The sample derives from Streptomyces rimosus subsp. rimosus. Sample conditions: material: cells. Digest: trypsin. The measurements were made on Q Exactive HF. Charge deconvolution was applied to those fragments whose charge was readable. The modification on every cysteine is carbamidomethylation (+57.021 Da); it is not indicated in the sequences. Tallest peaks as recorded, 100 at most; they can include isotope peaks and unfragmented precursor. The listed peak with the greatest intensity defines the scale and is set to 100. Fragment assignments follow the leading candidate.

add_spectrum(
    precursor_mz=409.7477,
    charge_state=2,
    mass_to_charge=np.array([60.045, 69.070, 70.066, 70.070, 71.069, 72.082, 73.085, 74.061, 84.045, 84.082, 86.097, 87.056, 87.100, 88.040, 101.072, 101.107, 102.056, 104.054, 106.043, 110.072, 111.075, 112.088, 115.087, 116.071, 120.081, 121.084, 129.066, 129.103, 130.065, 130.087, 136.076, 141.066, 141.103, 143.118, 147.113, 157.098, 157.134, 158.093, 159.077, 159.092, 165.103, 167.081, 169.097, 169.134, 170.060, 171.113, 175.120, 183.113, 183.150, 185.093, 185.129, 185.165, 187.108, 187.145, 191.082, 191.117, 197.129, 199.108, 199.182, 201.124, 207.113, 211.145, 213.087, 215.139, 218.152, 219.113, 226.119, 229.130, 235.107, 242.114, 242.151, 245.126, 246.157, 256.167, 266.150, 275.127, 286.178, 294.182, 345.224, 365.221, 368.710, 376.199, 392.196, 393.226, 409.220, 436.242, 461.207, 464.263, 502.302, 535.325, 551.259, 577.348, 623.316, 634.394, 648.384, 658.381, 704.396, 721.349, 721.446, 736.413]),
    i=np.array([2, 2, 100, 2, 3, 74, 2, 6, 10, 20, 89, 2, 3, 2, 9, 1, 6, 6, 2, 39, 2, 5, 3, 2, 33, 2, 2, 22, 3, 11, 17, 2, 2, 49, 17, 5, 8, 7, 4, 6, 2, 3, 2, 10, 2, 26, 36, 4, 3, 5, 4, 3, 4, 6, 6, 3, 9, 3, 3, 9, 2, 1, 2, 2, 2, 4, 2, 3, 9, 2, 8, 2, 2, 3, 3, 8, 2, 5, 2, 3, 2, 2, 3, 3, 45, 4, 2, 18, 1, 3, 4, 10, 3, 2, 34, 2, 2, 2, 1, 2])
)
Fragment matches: 175.120: y1 +R, 246.157: y2 +A, 393.226: y3 +F, 464.263: y4 +A, 577.348: y5 +L, 648.384: y6 +A, 171.113: b2 +AV, 242.151: b3 +A, 158.093: y1-NH3, 229.130: y2-NH3, 376.199: y3-NH3, 143.118: a2, 157.134: int(AL-CO), 185.129: int(AL), 191.117: int(AF-CO), 219.113: int(AF), 256.167: int(ALA), 72.082: imm. V, 86.097: imm. L/I, 112.088: imm. R-NH3, 120.081: imm. F, 73.085: imm. V 13C, 87.100: imm. L/I 13C, 121.084: imm. F 13C
Best candidate: AVALAFAR - 0.98
Elemental formula: C38H63N11O9; Monoisotopic mass: 817.4810 Da; Precursor mass error: -0.2 ppm; Backbone bonds with an ion: 6 of 7; From protein: Oxidoreductase YghA (yghA, A0ABY3ZC41); Location: 66-73; Protein's organism: Streptomyces rimosus; Order not shown by the fragments: A1-V2